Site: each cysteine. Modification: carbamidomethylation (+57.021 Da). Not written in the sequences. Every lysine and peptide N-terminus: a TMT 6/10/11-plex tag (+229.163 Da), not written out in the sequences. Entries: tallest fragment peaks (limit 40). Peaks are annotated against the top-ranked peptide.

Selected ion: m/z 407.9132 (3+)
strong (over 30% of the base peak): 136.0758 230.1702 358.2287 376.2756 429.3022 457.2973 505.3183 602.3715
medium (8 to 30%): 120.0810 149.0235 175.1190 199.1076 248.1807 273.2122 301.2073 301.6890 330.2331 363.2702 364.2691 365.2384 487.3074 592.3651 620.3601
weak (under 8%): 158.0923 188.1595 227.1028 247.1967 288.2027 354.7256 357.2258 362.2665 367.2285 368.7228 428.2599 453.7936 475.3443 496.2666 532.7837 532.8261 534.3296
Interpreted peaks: 136.0758 (imm(Y)); 199.1076 (internal PE-CO); 227.1028 (internal PE); 230.1702 (whole tag); 273.2122 (a1); 301.2073 (b1); 301.6890 (y3 2+); 330.2331 (a2); 358.2287 (b2); 376.2756 (y1); 429.3022 (a3); 457.2973 (b3); 487.3074 (y2-H2O); 505.3183 (y2); 592.3651 (a4); 602.3715 (y3); 620.3601 (b4)
Leading candidate: AGVYPEK
Confidence: 95%
Precursor error: +0.6 ppm
Bond coverage: 6 of 6
Residues whose order the peaks leave open: none

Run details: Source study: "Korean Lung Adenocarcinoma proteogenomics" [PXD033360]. Species sampled: Homo sapiens. Sample details: material: lung tissue; clinical group: never-smoker lung adenocarcinoma without EGFR or ALK alteration; extract: tryptic peptides, high-pH reversed-phase fraction, global proteome; fraction: 20. Protein cleavage by trypsin. Spectra were recorded on Q Exactive using HCD fragmentation.